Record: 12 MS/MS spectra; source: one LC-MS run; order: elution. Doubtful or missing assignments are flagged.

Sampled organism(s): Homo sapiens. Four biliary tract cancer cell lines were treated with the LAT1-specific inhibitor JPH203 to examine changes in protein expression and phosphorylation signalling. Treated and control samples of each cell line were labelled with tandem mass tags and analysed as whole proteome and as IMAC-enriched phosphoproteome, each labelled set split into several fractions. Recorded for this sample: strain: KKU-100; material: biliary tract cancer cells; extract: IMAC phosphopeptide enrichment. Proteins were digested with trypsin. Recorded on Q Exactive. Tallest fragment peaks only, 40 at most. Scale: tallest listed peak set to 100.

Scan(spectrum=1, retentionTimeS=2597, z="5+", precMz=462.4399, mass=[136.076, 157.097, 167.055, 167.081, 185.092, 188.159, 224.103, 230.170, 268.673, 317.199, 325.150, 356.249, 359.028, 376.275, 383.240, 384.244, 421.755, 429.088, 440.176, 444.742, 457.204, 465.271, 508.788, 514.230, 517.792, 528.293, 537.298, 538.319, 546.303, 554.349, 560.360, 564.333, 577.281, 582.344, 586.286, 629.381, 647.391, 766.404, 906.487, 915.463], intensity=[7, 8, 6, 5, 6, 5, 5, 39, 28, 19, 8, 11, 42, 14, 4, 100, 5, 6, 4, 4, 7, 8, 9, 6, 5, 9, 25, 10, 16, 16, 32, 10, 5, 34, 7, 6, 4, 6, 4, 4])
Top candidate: [TMT6plex]-PGPTPSGTNVGSSGRS[Phospho]PSK[TMT6plex] - 45%; else [TMT6plex]-PGPTPSGTNVGSS[Phospho]GRSPSK[TMT6plex] - 40%; else [TMT6plex]-PGPTPSGTNVGS[Phospho]SGRSPSK[TMT6plex] - 5%
The fragments leave the site open.
Peak labels for the leading candidate: 376.28 y1; 560.36 y3; 586.29 y9++; 384.24 b2; 582.34 b4; 629.38 y4-H3PO4; 421.76 y6-H3PO4++; 465.27 y7-H3PO4++; 508.79 y8-H3PO4++; 537.30 y9-H3PO4++; 577.28 y9-H2O++; 766.40 y14-H3PO4++; 564.33 b4-H2O; 906.49 b8-H2O; 356.25 a2; 554.35 a4; 157.10 internal VG; 167.08 internal PS-H2O; 185.09 internal PS; 457.20 internal PSGTN; 230.17 tag ion

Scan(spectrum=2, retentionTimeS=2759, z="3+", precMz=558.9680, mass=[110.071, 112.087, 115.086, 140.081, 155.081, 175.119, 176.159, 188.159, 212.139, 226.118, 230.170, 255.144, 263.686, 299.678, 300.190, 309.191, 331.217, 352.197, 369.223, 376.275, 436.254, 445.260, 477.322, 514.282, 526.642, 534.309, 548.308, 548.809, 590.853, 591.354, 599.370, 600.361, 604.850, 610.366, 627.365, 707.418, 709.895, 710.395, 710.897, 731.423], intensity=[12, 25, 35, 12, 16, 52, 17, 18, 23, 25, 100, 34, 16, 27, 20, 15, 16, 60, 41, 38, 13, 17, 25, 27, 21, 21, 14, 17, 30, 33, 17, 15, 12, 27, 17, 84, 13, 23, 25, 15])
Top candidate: [TMT6plex]-TNS[Phospho]LSRPGALPPR - 85%; else [TMT6plex]-TNSLS[Phospho]RPGALPPR - 15%
The fragments leave the site open.
Peak labels for the leading candidate: 175.12 y1; 369.22 y3; 610.37 y6; 707.42 y7; 331.22 b1; 445.26 b2; 255.14 y2-NH3; 352.20 y3-NH3; 514.28 b3-H3PO4; 627.37 b4-H3PO4; 548.31 b9-H3PO4++; 604.85 b10-H3PO4++; 226.12 internal PGA; 436.25 internal PGALP; 112.09 imm(R-NH3); 230.17 tag ion; 548.81 b9-H3PO4++ M+1

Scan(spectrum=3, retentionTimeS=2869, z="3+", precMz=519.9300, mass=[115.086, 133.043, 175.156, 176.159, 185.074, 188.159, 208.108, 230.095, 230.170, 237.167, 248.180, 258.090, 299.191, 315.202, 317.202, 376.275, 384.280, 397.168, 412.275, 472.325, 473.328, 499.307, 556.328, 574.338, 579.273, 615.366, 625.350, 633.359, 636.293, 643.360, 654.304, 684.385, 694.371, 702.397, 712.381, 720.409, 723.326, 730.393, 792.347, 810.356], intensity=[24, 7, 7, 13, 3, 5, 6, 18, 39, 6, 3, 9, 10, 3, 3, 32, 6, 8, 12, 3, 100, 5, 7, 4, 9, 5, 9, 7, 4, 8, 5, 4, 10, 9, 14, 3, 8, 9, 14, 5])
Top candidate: [TMT6plex]-S[Phospho]LSGSSPC[Carbamidomethyl]PK[TMT6plex] - 98%
Peak labels: 376.28 y1; 473.33 y2; 237.17 y2++; 633.36 y3; 397.17 b1; 654.30 b4; 412.28 b2-H3PO4; 499.31 b3-H3PO4; 579.27 b3-H2O; 556.33 b4-H3PO4; 636.29 b4-H2O; 643.36 b5-H3PO4; 723.33 b5-H2O; 730.39 b6-H3PO4; 810.36 b6-H2O; 230.10 internal PC[Carbamidomethyl]-CO; 258.09 internal PC[Carbamidomethyl]; 133.04 imm(C(cam)); 230.17 tag ion

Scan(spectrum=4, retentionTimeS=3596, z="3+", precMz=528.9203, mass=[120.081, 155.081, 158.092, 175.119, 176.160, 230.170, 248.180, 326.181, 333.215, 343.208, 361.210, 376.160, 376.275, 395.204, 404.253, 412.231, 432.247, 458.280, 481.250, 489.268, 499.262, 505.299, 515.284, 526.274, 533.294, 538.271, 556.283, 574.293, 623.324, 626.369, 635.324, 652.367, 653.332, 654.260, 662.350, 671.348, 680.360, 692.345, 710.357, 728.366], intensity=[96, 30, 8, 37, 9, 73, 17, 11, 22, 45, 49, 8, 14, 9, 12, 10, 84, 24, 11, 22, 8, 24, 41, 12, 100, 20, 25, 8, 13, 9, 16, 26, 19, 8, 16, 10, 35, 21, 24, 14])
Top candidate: [TMT6plex]-MATFPGPGSS[Phospho]PAR - 95%
Peak labels: 175.12 y1; 343.21 y3; 654.26 y6; 376.16 y7++; 361.21 b1; 432.25 b2; 533.29 b3; 680.36 b4; 158.09 y1-NH3; 326.18 y3-NH3; 412.23 y4-H3PO4; 499.26 y5-H3PO4; 556.28 y6-H3PO4; 653.33 y7-H3PO4; 710.36 y8-H3PO4; 515.28 b3-H2O; 662.35 b4-H2O; 333.22 a1; 404.25 a2; 505.30 a3; 652.37 a4; 155.08 internal PG; 120.08 imm(F); 230.17 tag ion

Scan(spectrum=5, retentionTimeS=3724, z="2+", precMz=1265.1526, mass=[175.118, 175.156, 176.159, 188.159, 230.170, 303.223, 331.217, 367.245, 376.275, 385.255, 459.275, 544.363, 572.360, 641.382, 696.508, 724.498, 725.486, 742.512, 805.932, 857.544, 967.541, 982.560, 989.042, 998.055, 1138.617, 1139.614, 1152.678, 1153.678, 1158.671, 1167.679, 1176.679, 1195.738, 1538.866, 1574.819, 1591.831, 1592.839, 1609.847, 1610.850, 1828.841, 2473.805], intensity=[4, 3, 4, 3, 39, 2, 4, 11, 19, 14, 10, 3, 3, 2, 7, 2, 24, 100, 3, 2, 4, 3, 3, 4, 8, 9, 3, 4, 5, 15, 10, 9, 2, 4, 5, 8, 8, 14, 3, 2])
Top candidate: [TMT6plex]-TQLS[Phospho]QGRSS[Phospho]PQLDPLRK[TMT6plex] - 70%; else [TMT6plex]-TQLSQGRS[Phospho]S[Phospho]PQLDPLRK[TMT6plex] - 15%; else [TMT6plex]-TQLS[Phospho]QGRS[Phospho]SPQLDPLRK[TMT6plex] - 10%
The fragments leave the site open.
Peak labels for the leading candidate: 376.28 y1; 742.51 y4; 857.54 y5; 1195.74 y8; 331.22 b1; 459.28 b2; 572.36 b3; 724.50 y4-H2O; 725.49 y4-NH3; 641.38 b4-H3PO4; 982.56 b7-H3PO4; 303.22 a1; 544.36 a3; 367.25 internal PLR; 230.17 tag ion

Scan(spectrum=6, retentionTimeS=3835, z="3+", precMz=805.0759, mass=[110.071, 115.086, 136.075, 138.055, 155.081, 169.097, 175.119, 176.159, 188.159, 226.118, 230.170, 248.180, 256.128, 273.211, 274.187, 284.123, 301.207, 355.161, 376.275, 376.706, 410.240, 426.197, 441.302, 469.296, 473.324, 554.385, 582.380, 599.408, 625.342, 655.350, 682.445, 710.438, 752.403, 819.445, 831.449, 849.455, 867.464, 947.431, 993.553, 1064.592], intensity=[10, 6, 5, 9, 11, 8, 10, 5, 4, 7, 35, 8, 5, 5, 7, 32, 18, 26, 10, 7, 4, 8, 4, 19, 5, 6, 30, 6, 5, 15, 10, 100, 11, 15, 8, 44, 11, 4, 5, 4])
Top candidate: [TMT6plex]-APALQPGEAAAM[Oxidation]IPPPQSS[Phospho]VR - 60%; else [TMT6plex]-APALQPGEAAAM[Oxidation]IPPPQS[Phospho]SVR - 40%
The fragments leave the site open.
Peak labels for the leading candidate: 175.12 y1; 274.19 y2; 947.43 y8; 301.21 b1; 469.30 b3; 582.38 b4; 710.44 b5; 993.55 b8; 1064.59 b9; 655.35 y6-H3PO4; 752.40 y7-H3PO4; 376.71 y7-H3PO4++; 849.46 y8-H3PO4; 273.21 a1; 441.30 a3; 554.39 a4; 682.45 a5; 155.08 internal PG; 169.10 internal PA; 226.12 internal QP; 284.12 internal PGE; 355.16 internal PGEA; 410.24 internal PALQ; 426.20 internal PGEAA; 230.17 tag ion

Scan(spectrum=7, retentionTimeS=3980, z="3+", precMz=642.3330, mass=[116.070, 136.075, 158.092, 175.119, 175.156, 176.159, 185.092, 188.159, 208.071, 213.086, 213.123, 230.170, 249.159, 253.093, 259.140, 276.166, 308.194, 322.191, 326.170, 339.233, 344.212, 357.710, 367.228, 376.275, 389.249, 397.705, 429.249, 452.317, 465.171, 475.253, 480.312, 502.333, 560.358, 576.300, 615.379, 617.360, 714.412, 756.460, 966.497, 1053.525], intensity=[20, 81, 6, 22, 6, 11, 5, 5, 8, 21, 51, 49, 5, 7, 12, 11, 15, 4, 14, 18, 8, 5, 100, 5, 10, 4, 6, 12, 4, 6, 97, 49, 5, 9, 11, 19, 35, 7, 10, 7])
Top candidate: [TMT6plex]-HLYISS[Phospho]SNPDLITR - 35%; else [TMT6plex]-HLYIS[Phospho]SSNPDLITR - 30%; else [TMT6plex]-HLYISSS[Phospho]NPDLITR - 25%
The fragments leave the site open.
Peak labels for the leading candidate: 175.12 y1; 276.17 y2; 389.25 y3; 502.33 y4; 617.36 y5; 714.41 y6; 357.71 y6++; 367.23 b1; 480.31 b2; 322.19 b3++; 756.46 b4; 158.09 y1-NH3; 259.14 y2-NH3; 339.23 a1; 452.32 a2; 615.38 a3; 185.09 internal PD-CO; 213.09 internal PD; 326.17 internal PDL; 136.08 imm(Y); 230.17 tag ion

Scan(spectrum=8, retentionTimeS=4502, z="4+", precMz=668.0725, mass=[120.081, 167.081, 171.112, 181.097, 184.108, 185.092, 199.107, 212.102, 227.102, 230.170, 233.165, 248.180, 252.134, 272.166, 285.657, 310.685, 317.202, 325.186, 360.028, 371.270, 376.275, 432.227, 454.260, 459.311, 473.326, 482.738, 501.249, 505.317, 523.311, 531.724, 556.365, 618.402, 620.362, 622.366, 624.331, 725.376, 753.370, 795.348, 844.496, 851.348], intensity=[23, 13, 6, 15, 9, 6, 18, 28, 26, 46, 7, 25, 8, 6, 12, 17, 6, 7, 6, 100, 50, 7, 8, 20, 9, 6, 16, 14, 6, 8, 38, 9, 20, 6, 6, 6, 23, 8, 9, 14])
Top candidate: [TMT6plex]-SHS[Phospho]TEPNLSSFLNDPNPM[Oxidation]K[TMT6plex] - 70%; else [TMT6plex]-SHST[Phospho]EPNLSSFLNDPNPM[Oxidation]K[TMT6plex] - 20%
The fragments leave the site open.
Peak labels for the leading candidate: 376.28 y1; 523.31 y2; 620.36 y3; 310.69 y3++; 317.20 b1; 454.26 b2; 851.35 b5; 531.72 b7++; 459.31 y2-CH4SO; 556.37 y3-CH4SO; 624.33 b4-H3PO4; 753.37 b5-H3PO4; 482.74 b7-H3PO4++; 325.19 internal PNL; 120.08 imm(F); 230.17 tag ion

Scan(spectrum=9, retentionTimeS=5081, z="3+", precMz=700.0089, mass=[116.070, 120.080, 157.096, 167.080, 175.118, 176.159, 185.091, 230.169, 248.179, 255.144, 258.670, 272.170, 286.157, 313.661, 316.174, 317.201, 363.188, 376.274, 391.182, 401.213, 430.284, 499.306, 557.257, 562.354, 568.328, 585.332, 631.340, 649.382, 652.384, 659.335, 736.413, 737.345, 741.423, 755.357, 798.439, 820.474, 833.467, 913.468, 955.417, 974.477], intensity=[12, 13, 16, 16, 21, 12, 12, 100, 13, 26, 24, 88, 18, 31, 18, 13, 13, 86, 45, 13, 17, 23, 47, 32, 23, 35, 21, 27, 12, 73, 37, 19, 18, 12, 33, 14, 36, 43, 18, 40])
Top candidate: [TMT6plex]-SLS[Phospho]C[Carbamidomethyl]LSDLDGGVALEPR - 80%; else [TMT6plex]-SLSC[Carbamidomethyl]LS[Phospho]DLDGGVALEPR - 20%
The fragments leave the site open.
Peak labels for the leading candidate: 175.12 y1; 272.17 y2; 401.21 y3; 585.33 y5; 741.42 y7; 798.44 y8; 913.47 y9; 317.20 b1; 430.28 b2; 255.14 y2-NH3; 499.31 b3-H3PO4; 659.34 b4-H3PO4; 974.48 b7-H3PO4; 230.17 tag ion

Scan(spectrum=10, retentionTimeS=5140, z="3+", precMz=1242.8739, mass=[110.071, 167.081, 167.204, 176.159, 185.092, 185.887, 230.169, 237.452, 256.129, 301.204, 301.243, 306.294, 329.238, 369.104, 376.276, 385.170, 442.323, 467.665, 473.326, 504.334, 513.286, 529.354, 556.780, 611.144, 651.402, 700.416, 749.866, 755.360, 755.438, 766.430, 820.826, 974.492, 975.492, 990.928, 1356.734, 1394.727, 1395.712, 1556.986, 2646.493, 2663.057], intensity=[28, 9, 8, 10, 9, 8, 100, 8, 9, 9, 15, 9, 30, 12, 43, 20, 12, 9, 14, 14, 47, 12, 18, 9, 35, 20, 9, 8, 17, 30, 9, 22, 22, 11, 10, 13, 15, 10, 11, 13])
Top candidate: [TMT6plex]-VLSGNC[Carbamidomethyl]NHQEGTS[Phospho]S[Phospho]DDELPSAEMIDFQK[TMT6plex] - 35%; else [TMT6plex]-VLSGNC[Carbamidomethyl]NHQEGT[Phospho]SS[Phospho]DDELPSAEMIDFQK[TMT6plex] - 25%; else [TMT6plex]-VLSGNC[Carbamidomethyl]NHQEGT[Phospho]S[Phospho]SDDELPSAEMIDFQK[TMT6plex] - 25%
The fragments leave the site open.
Peak labels for the leading candidate: 376.28 y1; 504.33 y2; 651.40 y3; 766.43 y4; 1394.73 y10; 329.24 b1; 442.32 b2; 529.35 b3; 700.42 b5; 974.49 b7; 301.24 a1; 256.13 internal PSA; 385.17 internal PSAE; 110.07 imm(H); 230.17 tag ion; 975.49 b7 M+1

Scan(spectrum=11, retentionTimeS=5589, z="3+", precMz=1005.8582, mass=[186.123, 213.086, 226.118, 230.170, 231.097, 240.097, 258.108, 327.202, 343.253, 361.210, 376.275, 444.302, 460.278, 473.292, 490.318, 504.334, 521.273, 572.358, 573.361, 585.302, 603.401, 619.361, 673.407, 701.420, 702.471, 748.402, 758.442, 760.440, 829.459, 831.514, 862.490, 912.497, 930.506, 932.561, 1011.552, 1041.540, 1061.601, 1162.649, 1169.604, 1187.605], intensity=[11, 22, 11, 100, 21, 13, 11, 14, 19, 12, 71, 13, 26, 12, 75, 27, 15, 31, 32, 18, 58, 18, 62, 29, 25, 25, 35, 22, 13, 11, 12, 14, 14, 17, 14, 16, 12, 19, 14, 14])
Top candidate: [TMT6plex]-LTQTSS[Phospho]TEQLNVLETETEVLNK[TMT6plex] - 55%; else [TMT6plex]-LTQTSST[Phospho]EQLNVLETETEVLNK[TMT6plex] - 40%
The fragments leave the site open.
Peak labels for the leading candidate: 376.28 y1; 490.32 y2; 603.40 y3; 702.47 y4; 831.51 y5; 932.56 y6; 1061.60 y7; 1162.65 y8; 343.25 b1; 444.30 b2; 572.36 b3; 673.41 b4; 760.44 b5; 473.29 y2-NH3; 829.46 b6-H3PO4; 930.51 b7-H3PO4; 1187.61 b9-H3PO4; 213.09 internal TE-H2O; 231.10 internal TE; 240.10 internal EQ-H2O; 258.11 internal EQ; 327.20 internal LNV; 230.17 tag ion

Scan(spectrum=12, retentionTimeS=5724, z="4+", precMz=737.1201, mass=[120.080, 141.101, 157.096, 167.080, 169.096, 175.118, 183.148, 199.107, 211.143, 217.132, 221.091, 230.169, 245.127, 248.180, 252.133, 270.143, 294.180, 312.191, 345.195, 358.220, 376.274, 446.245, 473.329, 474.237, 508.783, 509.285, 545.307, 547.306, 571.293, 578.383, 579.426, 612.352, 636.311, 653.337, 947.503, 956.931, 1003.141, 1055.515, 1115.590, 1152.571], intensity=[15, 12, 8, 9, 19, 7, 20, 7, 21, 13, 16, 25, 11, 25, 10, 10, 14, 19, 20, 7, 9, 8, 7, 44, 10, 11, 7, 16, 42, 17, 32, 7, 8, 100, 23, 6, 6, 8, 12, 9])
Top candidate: [TMT6plex]-DEPPPLS[Phospho]PAPLTPATPSSLDPFFSR - 80%; else [TMT6plex]-DEPPPLSPAPLTPAT[Phospho]PSSLDPFFSR - 5%
The fragments leave the site open.
Peak labels for the leading candidate: 175.12 y1; 653.34 y5; 1055.52 y9; 1152.57 y10; 345.20 b1; 474.24 b2; 571.29 b3; 245.13 y2-NH3; 636.31 y5-NH3; 947.50 b7-H3PO4; 1115.59 b9-H3PO4; 446.25 a2; 141.10 internal PA-CO; 169.10 internal PA; 183.15 internal PL-CO; 199.11 internal TP; 211.14 internal PL; 252.13 internal TPA-H2O; 270.14 internal TPA; 294.18 internal PLT-H2O; 312.19 internal PLT; 120.08 imm(F); 230.17 tag ion